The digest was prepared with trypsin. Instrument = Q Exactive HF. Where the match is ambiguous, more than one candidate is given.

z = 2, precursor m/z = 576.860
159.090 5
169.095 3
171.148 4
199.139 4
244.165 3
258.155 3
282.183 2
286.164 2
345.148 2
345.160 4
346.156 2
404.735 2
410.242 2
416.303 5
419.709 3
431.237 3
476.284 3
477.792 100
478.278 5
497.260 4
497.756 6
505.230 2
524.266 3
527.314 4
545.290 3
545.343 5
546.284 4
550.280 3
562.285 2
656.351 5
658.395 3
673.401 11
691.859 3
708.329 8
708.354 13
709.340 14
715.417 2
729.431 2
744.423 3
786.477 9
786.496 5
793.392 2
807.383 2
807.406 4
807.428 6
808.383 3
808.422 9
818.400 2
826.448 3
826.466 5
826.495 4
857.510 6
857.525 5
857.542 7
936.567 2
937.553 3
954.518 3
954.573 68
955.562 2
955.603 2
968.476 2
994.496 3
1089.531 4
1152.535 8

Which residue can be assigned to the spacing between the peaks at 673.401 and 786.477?
The gap is 113.076, which matches leucine or isoleucine (L/I), residue mass 113.084.

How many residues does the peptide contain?
It has 10 residues.

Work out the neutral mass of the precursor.
M = (m/z − 1.00728) × 2 = 1151.705 Da.

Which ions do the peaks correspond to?
a2 171.15; internal-PAL 282.18; internal-PALQ 410.24; y3 416.30; y8++ 477.79; y4 545.34; y5 673.40; y6 786.48; y7 857.53; y8-H2O 936.57; y8-NH3 937.55; y8 954.57

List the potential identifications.
VVPALQELRK - secure, 99%

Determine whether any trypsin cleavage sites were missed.
It contains 1, located after R9.